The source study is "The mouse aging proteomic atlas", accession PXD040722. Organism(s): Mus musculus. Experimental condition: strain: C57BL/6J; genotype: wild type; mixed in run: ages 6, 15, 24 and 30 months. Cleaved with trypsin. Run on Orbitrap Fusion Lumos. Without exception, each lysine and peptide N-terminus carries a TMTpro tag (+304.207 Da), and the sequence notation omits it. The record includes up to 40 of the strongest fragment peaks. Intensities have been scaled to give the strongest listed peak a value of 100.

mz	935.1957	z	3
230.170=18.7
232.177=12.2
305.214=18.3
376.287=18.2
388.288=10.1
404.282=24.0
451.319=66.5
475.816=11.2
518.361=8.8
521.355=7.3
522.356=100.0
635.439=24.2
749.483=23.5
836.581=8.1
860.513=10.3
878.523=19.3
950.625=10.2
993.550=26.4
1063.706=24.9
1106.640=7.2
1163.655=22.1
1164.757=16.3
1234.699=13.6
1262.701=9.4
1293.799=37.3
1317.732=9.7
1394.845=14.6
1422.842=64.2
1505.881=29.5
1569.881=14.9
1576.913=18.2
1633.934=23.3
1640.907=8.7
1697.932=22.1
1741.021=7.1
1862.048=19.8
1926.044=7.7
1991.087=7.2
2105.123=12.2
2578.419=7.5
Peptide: VKNLTEEM(ox)AGLDENIAK
Posterior probability: 0.99
Formula: C103[13C]21H210N24[15N]6O39S; Monoisotopic mass: 2802.5619 Da; Precursor mass error: +1.2 ppm; Share of listed intensity explained: 90%; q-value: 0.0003; Measured neutral mass: 2802.565 Da
Explained peaks: 451.32 y_1 +K, 522.36 y_2 +A, 635.44 y_3 +I, 749.48 y_4 +N, 878.52 y_5 +E, 993.55 y_6 +D, 1106.64 y_7 +L, 1163.66 y_8 +G, 1234.70 y_9 +A, 404.28 b_1 +V, 836.58 b_2 +K, 950.63 b_3 +N, 475.82 b_3++, 1063.71 b_4 +L, 1164.76 b_5 +T, 1293.80 b_6 +E, 1422.84 b_7 +E, 1569.88 b_8 +M(ox), 1640.91 b_9 +A, 1697.93 b_10 +G, 1926.04 b_12 +LD, 860.51 y_5-H2O, 1317.73 y_10-CH4SO, 1505.88 b_8-CH4SO, 1576.91 b_9-CH4SO, 1633.93 b_10-CH4SO, 1862.05 b_12-CH4SO, 1991.09 b_13-CH4SO, 2105.12 b_14-CH4SO, 376.29 a_1, 1394.85 a_7, 305.21 whole tag